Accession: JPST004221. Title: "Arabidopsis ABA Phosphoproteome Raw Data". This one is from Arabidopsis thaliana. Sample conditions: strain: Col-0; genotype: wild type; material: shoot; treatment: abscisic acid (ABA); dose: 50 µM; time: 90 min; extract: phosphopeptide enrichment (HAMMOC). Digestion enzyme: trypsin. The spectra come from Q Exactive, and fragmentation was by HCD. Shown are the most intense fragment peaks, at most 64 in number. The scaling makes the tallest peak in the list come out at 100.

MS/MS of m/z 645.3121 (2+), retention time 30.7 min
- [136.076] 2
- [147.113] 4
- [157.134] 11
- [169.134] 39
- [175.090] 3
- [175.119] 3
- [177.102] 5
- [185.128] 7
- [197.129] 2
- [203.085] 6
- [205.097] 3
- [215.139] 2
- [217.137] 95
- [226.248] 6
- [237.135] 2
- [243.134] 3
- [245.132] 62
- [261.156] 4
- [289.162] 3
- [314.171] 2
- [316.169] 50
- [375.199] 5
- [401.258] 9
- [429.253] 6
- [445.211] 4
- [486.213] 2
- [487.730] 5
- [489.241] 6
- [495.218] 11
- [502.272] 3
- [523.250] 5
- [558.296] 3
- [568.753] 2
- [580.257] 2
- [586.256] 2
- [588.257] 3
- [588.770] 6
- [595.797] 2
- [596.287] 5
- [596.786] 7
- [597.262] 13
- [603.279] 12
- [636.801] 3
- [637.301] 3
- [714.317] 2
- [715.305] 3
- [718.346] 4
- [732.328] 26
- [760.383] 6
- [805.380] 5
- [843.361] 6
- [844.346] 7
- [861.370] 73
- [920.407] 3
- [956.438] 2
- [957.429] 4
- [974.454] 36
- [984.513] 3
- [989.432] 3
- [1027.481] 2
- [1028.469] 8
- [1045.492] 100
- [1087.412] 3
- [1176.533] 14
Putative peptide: IMAIEENNNNK - firm
Monoisotopic mass: 1288.6082 Da | Share of listed intensity explained: 81% | Precursor neutral mass: 1288.610 Da
Peaks accounted for:
* 1045.492 = y9
* 217.137 = a2
* 861.370 = y7
* 245.132 = b2
* 316.169 = b3
* 974.454 = y8
* 732.328 = y6
* 1176.533 = y10
* 603.279 = y5
* 157.134 = internal AI-CO
* 401.258 = a4
* 1028.469 = y9-NH3
* 844.346 = y7-NH3
* 185.128 = internal AI
* 429.253 = b4
* 203.085 = internal MA
* 588.770 = y10++
* 843.361 = y7-H2O
* 489.241 = y4
* 523.250 = y9++
* 375.199 = y3
* 487.730 = y8++
* 261.156 = y2
* 445.211 = internal MAIE
* 147.113 = y1
* 957.429 = y8-NH3
* 175.090 = internal MA-CO
* 243.134 = internal IE
* 637.301 = precursor-NH3++ isotope
* 715.305 = y6-NH3
* 636.801 = precursor-NH3++
* 558.296 = b5
* 1027.481 = y9-H2O
* 956.438 = y8-H2O
* 586.256 = y5-NH3
* 314.171 = internal AIE
* 714.317 = y6-H2O
* 215.139 = internal IE-CO
* 580.257 = y10-NH3++